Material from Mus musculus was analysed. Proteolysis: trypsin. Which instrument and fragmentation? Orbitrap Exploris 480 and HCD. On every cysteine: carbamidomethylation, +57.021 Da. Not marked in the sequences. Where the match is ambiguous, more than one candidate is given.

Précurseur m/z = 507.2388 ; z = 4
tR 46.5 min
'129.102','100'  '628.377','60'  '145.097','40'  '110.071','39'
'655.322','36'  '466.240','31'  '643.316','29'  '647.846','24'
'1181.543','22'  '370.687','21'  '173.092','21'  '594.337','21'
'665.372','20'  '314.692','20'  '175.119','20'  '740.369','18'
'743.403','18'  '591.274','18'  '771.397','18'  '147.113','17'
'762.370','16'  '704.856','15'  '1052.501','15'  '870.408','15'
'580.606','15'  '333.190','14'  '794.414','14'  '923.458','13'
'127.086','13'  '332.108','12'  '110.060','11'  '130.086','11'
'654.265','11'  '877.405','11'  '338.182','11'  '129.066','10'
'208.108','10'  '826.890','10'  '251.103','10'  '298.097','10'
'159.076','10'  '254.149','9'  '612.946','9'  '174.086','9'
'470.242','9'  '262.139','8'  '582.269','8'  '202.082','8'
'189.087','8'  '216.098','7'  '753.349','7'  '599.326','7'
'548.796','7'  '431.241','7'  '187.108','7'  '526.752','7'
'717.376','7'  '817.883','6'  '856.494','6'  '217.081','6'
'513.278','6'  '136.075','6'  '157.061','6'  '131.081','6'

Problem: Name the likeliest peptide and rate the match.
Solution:
  ATNSEDVKEEEEAKQYR [near certain]

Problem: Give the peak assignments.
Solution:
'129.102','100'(none)  '628.377','60'(none)  '145.097','40'(a2)  '110.071','39'(none)
'655.322','36'(y10 2+)  '466.240','31'(y3)  '643.316','29'(none)  '647.846','24'(none)
'1181.543','22'(y9)  '370.687','21'(none)  '173.092','21'(b2)  '594.337','21'(y4)
'665.372','20'(y5)  '314.692','20'(none)  '175.119','20'(y1)  '740.369','18'(none)
'743.403','18'(none)  '591.274','18'(y9 2+)  '771.397','18'(none)  '147.113','17'(none)
'762.370','16'(y12 2+)  '704.856','15'(y11 2+)  '1052.501','15'(y8)  '870.408','15'(y14 2+)
'580.606','15'(y14 3+)  '333.190','14'(y5 2+)  '794.414','14'(y6)  '923.458','13'(y7)
'127.086','13'(none)  '332.108','12'(int. SED)  '110.060','11'(none)  '130.086','11'(none)
'654.265','11'(none)  '877.405','11'(none)  '338.182','11'(y2)  '129.066','10'(none)
'208.108','10'(none)  '826.890','10'(y13 2+)  '251.103','10'(none)  '298.097','10'(none)
'159.076','10'(none)  '254.149','9'(none)  '612.946','9'(none)  '174.086','9'(none)
'470.242','9'(y11 3+)  '262.139','8'(none)  '582.269','8'(y9-H2O 2+)  '202.082','8'(none)
'189.087','8'(none)  '216.098','7'(none)  '753.349','7'(none)  '599.326','7'(none)
'548.796','7'(none)  '431.241','7'(none)  '187.108','7'(none)  '526.752','7'(y8 2+)
'717.376','7'(none)  '817.883','6'(y13-H2O 2+)  '856.494','6'(none)  '217.081','6'(none)
'513.278','6'(none)  '136.075','6'(imm(Y))  '157.061','6'(none)  '131.081','6'(none)

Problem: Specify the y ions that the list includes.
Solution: y1, y2, y3, y4, y5, y6, y7, y8, y9, y10, y11, y12, y13 and y14.

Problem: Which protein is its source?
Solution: 1-phosphatidylinositol 4,5-bisphosphate phosphodiesterase beta-3 (Plcb3, P51432), residues 1016 to 1032.

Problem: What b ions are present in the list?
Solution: b2.